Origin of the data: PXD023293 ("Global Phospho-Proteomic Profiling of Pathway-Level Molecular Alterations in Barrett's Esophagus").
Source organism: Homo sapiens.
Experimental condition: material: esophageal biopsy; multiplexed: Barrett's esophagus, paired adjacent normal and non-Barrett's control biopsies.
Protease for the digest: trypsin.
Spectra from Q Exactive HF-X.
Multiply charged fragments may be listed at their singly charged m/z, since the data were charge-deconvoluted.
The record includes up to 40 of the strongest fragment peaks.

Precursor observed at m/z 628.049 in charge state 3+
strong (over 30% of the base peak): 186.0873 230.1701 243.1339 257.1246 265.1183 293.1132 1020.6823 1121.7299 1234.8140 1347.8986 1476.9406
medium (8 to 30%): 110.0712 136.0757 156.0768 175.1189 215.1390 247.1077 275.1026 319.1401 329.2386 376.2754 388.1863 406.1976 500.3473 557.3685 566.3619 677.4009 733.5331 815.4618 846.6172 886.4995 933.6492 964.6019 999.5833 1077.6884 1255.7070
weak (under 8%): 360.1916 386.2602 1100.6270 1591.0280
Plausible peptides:
#1 EYIEIITSSIK(+229.16)K(+229.16)	almost certain
Modifications: a TMT 6/10/11-plex tag on K11 and a TMT 6/10/11-plex tag on K12
Chemical formula: C81[13C]8H150N16[15N]2O25
Theoretical neutral mass: 1881.1229 Da
Bonds covered: 10 of 11
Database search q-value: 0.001
From protein: Protein BRICK1 (BRK1, Q8WUW1)
Order taken from the database: E1-Y2
Peaks accounted for:
ion	m/z
y6	1121.7299
y7	1234.8140
a2	265.1183
whole tag	230.1701
y5	1020.6823
b2	293.1132
y8	1347.8986
int(IE)	243.1339
y9	1476.9406
y1	376.2754
imm Y	136.0757
int(IT)	215.1390
y4	933.6492
b3-H2O	388.1863
y2	733.5331
b2-H2O	275.1026
y3	846.6172
b3	406.1976